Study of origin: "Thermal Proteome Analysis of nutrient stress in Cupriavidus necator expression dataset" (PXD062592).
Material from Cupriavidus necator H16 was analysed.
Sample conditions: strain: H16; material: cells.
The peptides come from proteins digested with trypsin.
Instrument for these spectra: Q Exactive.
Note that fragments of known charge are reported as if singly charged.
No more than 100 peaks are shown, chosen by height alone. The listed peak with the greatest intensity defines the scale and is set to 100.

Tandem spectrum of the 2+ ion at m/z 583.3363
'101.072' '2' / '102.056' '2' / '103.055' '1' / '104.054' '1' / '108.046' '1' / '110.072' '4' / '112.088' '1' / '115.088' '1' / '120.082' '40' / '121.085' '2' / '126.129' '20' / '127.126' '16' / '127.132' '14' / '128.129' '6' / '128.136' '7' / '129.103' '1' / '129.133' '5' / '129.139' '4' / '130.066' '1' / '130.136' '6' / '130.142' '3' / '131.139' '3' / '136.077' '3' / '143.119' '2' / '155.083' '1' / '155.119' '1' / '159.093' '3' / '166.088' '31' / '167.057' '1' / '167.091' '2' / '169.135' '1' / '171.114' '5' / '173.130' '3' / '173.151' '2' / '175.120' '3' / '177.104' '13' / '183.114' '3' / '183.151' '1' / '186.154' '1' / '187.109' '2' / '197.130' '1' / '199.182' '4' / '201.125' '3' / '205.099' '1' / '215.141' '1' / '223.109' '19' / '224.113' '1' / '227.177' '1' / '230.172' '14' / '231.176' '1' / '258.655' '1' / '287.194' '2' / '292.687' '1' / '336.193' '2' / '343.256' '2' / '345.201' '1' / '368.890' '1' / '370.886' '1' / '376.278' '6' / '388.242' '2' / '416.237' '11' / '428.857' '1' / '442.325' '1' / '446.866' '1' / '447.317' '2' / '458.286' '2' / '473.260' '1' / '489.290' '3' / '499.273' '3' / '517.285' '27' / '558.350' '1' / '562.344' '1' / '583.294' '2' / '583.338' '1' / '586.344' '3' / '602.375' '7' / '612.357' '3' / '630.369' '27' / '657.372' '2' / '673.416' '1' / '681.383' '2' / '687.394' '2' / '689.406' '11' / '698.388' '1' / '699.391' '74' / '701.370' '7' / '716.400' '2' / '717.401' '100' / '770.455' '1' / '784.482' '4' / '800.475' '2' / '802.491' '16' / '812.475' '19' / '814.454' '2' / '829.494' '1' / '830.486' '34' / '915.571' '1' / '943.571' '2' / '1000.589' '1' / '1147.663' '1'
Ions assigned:
102.056 imm(E)
120.082 imm(F)
121.085 imm(F) M+1
126.129 reporter
127.126 reporter
127.132 reporter
128.129 reporter
128.136 reporter
129.133 reporter
129.139 reporter
130.136 reporter
130.142 reporter
131.139 reporter
143.119 int IG-CO
166.088 y1
167.091 y1 M+1
171.114 int IG
173.130 int LS-CO
183.114 int LS-H2O
197.130 int TL-H2O
199.182 int LI-CO
201.125 int LS
205.099 y2-H2O
215.141 int TL
223.109 y2
224.113 y2 M+1
227.177 int LI
230.172 whole tag
231.176 whole tag M+1
287.194 b1
336.193 y3
388.242 a2
416.237 b2
489.290 a3
499.273 b3-H2O
517.285 b3
583.338 parent^2
602.375 a4
612.357 b4-H2O
630.369 b4
689.406 a5
699.391 b5-H2O
717.401 b5
802.491 a6
812.475 b6-H2O
830.486 b6
915.571 a7
943.571 b7
1000.589 b8
Rank 1: (tmt)-GETLSLIGF
Assignment confidence: 0.99
Runners-up: none in contention
Modifications: a TMT 6/10/11-plex tag on the N-terminus | Molecular formula: C51[13C]4H89N10[15N]O16 | Theoretical neutral mass: 1164.6593 Da | Mass error: -1.1 ppm | Share of listed intensity explained: 85% | Bonds covered: 8 of 8 | Protein: DNA-binding protein HU family (hupB2, Q0K5I0) | Neutral mass: 1164.658 Da | Termini: one end was not made by the enzyme | Order not shown by the fragments: none